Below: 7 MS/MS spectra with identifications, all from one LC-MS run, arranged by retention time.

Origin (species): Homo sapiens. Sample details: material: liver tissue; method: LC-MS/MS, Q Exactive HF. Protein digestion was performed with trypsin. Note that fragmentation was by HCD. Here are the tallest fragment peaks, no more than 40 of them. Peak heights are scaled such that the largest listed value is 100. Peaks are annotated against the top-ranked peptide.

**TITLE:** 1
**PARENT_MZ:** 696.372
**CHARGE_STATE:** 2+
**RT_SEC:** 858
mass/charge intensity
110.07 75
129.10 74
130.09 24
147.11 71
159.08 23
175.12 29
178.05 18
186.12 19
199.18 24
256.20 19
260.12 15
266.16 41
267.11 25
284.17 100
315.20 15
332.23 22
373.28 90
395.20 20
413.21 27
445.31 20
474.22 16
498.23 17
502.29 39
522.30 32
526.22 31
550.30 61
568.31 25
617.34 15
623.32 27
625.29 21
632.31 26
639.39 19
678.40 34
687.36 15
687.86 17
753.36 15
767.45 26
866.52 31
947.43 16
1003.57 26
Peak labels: 147.11 = y1 +K, 332.23 = y3 +GK, 445.31 = y4 +L, 639.39 = y6 +GH, 767.45 = y7 +Q, 866.52 = y8 +V, 1003.57 = y9 +H, 502.29 = y9++, 617.34 = y11++ +TE, 159.08 = b2 +SA, 260.12 = b3 +T, 526.22 = b5 +EH, 625.29 = b6 +V, 753.36 = b7 +Q, 947.43 = b9 +GH, 474.22 = b9++, 623.32 = b12++ +LGK, 129.10 = y1-H2O, 130.09 = y1-NH3, 315.20 = y3-NH3, 498.23 = a5, 687.36 = prec-H2O++, 687.86 = prec-NH3++, 186.12 = GK internal, 267.11 = EH internal, 110.07 = immonium H
Sequence: SATEHVQGHLGKK [very strong]

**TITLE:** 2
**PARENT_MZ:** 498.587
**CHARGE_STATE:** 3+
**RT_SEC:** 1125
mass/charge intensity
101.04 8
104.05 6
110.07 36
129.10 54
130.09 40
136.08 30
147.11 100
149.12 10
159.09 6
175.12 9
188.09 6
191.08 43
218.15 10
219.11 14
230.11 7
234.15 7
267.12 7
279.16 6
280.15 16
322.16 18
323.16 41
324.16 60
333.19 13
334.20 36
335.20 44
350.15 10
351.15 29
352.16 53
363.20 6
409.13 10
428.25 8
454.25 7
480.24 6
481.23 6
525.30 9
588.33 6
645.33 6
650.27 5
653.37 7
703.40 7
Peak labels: 147.11 = y1 +K, 218.15 = y2 +A, 653.37 = y6, 101.04 = b1 +(carb)-G, 129.10 = y1-H2O, 130.09 = y1-NH3, 645.33 = y12-NH3++, 110.07 = immonium H
Sequence: (carb)-GSNTTSHLHQAVAK [strong]

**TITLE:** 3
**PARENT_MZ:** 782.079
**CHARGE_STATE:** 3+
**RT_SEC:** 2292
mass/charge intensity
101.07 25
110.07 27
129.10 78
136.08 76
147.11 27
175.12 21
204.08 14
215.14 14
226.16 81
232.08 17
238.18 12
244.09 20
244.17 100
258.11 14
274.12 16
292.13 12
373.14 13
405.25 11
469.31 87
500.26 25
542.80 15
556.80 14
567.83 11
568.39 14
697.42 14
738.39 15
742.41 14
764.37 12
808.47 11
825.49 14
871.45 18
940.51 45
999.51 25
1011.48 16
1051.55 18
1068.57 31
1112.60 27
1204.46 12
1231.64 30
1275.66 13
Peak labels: 147.11 = y1 +K, 244.17 = y2 +P, 469.31 = y4 +PK, 697.42 = y6 +EV, 825.49 = y7 +Q, 940.51 = y8 +D, 1068.57 = y9 +Q, 1231.64 = y10 +Y, 129.10 = b2++ +KK, 742.41 = b6, 999.51 = b8 +EQ, 500.26 = b8++, 1112.60 = b9 +L, 556.80 = b9++, 1275.66 = b10 +Y, 226.16 = y2-H2O, 1051.55 = y9-NH3, 244.09 = NE internal, 258.11 = EQ internal, 292.13 = YQ internal, 373.14 = NEE internal, 101.07 = immonium Q, 136.08 = immonium Y
Sequence: KKNEELEQLYQDQEVPKPK with an M+1 precursor [strong]

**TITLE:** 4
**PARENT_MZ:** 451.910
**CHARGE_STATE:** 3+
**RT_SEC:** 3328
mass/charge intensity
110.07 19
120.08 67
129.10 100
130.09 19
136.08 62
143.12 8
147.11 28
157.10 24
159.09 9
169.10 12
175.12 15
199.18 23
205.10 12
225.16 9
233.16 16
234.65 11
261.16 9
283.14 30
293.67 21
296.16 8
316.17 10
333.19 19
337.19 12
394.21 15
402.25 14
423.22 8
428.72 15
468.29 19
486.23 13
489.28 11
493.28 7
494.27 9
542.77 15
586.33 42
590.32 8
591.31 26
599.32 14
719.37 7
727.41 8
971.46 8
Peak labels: 147.11 = y1 +K, 333.19 = y2 +W, 719.37 = y5 +EKE, 428.72 = y6++ +H, 971.46 = y7 +D, 486.23 = y7++, 542.77 = y8++ +L, 599.32 = y9++ +L, 157.10 = b1 +(carb)-I, 130.09 = y1-NH3, 316.17 = y2-NH3, 129.10 = a1, 110.07 = immonium H, 159.09 = immonium W
Sequence: (carb)-ILLDHEKEWK [very strong]

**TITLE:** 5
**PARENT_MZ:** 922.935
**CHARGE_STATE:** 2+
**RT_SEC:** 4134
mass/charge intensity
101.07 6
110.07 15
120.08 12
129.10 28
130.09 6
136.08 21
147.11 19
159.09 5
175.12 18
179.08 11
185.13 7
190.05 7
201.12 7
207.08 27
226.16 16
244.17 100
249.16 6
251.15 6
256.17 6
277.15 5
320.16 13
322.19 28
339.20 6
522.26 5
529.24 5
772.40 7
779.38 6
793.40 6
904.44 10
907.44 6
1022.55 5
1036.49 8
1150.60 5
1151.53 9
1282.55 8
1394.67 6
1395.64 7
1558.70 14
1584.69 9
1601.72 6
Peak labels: 147.11 = y1 +K, 244.17 = y2 +P, 522.26 = y4 +YD, 772.40 = y6 +HI, 1022.55 = y8 +HL, 1150.60 = y10 +GA, 1394.67 = y12 +DE, 207.08 = b1 +(carb)-Y, 320.16 = b2 +L, 1601.72 = b13, 129.10 = y1-H2O, 130.09 = y1-NH3, 226.16 = y2-H2O, 179.08 = a1, 249.16 = IY-CO internal, 251.15 = HL internal, 277.15 = IY internal, 322.19 = AHL internal, 529.24 = HIYD internal, 110.07 = immonium H, 136.08 = immonium Y
Sequence: (carb)-YLMDEGAHLHIYDPK [very strong]

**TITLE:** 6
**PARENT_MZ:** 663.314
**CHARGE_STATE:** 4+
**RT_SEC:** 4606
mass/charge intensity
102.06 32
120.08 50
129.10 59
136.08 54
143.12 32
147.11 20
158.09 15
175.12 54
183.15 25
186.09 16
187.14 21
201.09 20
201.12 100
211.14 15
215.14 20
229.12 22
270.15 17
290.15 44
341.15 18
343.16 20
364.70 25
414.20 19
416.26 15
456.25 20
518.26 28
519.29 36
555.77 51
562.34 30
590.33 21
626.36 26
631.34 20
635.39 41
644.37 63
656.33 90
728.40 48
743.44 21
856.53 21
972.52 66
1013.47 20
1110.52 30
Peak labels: 175.12 = y1 +R, 290.15 = y2 +D, 518.26 = y4 +ID, 631.34 = y5 +I, 728.40 = y6 +P, 364.70 = y6++, 972.52 = y8 +PF, 229.12 = b2 +DI, 343.16 = b3 +N, 414.20 = b4 +A, 158.09 = y1-NH3, 1110.52 = y18-NH3++, 201.12 = a2, 183.15 = LP-CO internal, 186.09 = NA internal, 211.14 = LP internal, 456.25 = PTEK internal, 102.06 = immonium E, 120.08 = immonium F, 136.08 = immonium Y
Sequence: DINAYN(deam)C(cam)EEPTEKLPFPIIDDR [strong]

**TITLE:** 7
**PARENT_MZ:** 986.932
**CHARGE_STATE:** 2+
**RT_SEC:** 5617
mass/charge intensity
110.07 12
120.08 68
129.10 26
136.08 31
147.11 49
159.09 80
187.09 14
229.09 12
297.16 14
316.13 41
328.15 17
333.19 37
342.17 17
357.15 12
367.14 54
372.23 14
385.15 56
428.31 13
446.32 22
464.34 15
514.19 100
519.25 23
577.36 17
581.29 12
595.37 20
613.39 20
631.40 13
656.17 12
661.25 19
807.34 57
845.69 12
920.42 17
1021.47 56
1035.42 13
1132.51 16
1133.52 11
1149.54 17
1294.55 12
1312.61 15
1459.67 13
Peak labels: 147.11 = y1 +K, 333.19 = y2 +W, 519.25 = y4 +GE, 807.34 = y6 +C(cam)Q, 920.42 = y7 +L, 1021.47 = y8 +T, 1149.54 = y9 +Q, 1312.61 = y10 +Y, 1459.67 = y11 +F, 385.15 = b3 +(pyro)-QSW, 514.19 = b4 +E, 661.25 = b5 +F, 129.10 = y1-H2O, 1132.51 = y9-NH3, 367.14 = b3-H2O, 1035.42 = b8-H2O, 357.15 = a3, 316.13 = WE internal, 120.08 = immonium F, 136.08 = immonium Y, 159.09 = immonium W
Sequence: (pyro)-QSWEFYQTLC(cam)QGEWK [very strong]